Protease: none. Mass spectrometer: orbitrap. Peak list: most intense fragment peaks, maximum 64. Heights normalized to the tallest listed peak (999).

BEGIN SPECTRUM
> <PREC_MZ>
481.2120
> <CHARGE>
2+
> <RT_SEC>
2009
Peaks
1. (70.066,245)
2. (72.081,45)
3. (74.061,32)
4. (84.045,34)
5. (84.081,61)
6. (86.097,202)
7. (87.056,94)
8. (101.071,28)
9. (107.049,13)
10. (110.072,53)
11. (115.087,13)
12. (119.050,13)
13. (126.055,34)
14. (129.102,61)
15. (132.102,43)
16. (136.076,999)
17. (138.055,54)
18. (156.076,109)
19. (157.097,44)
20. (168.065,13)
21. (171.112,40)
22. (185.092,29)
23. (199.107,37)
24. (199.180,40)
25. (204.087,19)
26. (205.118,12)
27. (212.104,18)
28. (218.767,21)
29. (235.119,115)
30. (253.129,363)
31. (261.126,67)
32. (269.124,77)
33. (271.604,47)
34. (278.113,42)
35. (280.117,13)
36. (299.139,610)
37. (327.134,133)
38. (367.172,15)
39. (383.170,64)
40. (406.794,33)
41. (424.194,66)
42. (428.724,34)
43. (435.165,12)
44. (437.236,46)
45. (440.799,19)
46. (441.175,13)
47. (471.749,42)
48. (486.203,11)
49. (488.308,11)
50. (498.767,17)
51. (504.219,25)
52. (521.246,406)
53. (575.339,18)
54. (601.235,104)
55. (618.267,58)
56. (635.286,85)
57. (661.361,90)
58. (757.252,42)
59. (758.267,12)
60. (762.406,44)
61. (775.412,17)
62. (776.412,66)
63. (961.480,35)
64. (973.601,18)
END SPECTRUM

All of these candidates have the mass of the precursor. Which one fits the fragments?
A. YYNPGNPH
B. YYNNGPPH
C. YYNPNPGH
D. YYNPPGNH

Option A, YYNPGNPH. The b and y ion matches total 9 for A, 7 for B, 7 for C and 7 for D.

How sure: 0.99
Fragment ions:
mz,ion
136.076,Y immonium
299.139,a2
521.246,y5
253.129,y2
70.066,P immonium
327.134,b2
235.119,y2-H2O
156.076,y1
87.056,N immonium
635.286,y6
269.124,int. NPG
261.126,y5 2+
424.194,y4
618.267,y6-NH3
110.072,H immonium
278.113,int. YN
504.219,y5-NH3
204.087,y4-NH3 2+
212.104,int. NP
367.172,y3
441.175,b3